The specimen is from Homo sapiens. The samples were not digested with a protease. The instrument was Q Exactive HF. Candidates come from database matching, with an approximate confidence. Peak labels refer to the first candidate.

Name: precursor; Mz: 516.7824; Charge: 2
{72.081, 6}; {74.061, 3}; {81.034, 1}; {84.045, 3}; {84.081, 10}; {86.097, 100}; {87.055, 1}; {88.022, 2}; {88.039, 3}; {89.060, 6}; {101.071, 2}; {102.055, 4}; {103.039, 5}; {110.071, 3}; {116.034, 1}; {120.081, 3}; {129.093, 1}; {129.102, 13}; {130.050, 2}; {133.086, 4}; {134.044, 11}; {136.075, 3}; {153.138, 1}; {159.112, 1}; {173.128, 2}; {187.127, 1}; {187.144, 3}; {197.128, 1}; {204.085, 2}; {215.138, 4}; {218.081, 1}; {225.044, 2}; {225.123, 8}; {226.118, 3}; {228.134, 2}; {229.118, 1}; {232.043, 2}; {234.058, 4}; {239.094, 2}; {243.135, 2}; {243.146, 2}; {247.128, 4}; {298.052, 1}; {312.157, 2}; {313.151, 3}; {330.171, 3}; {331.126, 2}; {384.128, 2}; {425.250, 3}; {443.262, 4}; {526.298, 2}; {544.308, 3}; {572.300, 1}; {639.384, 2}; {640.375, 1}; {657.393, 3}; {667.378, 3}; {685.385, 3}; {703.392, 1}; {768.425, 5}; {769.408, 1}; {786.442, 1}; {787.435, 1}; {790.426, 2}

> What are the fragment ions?
y1 134.044 | y2 247.128 | y6 703.392 | y7 790.426 | b1 130.050 | b2 243.135 | b3 330.171 | b5 572.300 | b6 685.385 | b7 786.442 | y1-H2O 116.034 | y2-H2O 229.118 | y8-H2O^2 443.262 | b2-H2O 225.123 | b3-H2O 312.157 | b6-H2O 667.378 | b7-H2O 768.425 | b7-NH3 769.408 | a1 102.055 | a2 215.138 | a5 544.308 | a6 657.393 | int. NK 243.146 | T immonium 74.061 | K-NH3 immonium 84.081 | L/I immonium 86.097 | N immonium 87.055 | D immonium 88.039

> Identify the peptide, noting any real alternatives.
[Acetyl]-SLSNKLTLD
ID confidence: 0.99
Close rivals: n/a

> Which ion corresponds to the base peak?
The peak at m/z 86.097 is L/I immonium: the immonium ion of leucine or isoleucine.